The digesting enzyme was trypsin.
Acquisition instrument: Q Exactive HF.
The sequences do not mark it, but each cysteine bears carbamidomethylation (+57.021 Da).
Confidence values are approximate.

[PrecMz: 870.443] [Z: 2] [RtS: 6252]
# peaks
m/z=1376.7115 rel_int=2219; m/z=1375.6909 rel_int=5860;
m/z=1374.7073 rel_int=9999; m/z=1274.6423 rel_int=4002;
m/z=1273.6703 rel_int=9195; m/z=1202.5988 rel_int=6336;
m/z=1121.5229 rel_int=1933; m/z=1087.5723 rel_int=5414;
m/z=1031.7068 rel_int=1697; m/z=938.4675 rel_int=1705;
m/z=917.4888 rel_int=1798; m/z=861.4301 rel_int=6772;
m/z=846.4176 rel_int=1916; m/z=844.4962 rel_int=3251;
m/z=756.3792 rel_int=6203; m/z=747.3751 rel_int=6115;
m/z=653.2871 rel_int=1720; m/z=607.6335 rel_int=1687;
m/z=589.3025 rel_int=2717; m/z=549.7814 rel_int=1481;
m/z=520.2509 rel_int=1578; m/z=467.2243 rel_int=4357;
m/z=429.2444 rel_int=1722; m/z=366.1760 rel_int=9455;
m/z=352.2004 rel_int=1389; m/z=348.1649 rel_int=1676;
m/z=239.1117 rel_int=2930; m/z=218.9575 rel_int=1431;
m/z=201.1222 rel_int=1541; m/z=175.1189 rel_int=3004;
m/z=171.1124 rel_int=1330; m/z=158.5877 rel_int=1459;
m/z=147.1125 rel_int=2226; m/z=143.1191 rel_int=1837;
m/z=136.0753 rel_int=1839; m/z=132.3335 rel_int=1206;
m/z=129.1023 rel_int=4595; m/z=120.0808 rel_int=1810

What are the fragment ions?
y1 175.12
y7 844.50
y9 1087.57
y10 1202.60
y11 1273.67
y12 1374.71
y13^2 756.38
b3 366.18
b4 467.22
b6 653.29
y13-18^2 747.38
b3-18 348.16
b5-18 520.25
a2 201.12
precursor-18^2 861.43
VA-28 internal 143.12
VA internal 171.11
HT internal 239.11

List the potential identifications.
1. DLHTADNEWSVALLR	near certain, 99%

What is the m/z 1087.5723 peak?
m/z 1087.5723 is labelled y9, which refers to the last 9 residues (NEWSVALLR), charge 1+.

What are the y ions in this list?
y1, y7, y9, y10, y11, y12 and y13.

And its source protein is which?
UDP-glucose 4-epimerase (BATR1942_17395, A0ABM5M313), residues 161 to 175.

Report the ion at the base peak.
m/z 1374.7073, ion y12, the last 12 residues (TADNEWSVALLR), charge 1+.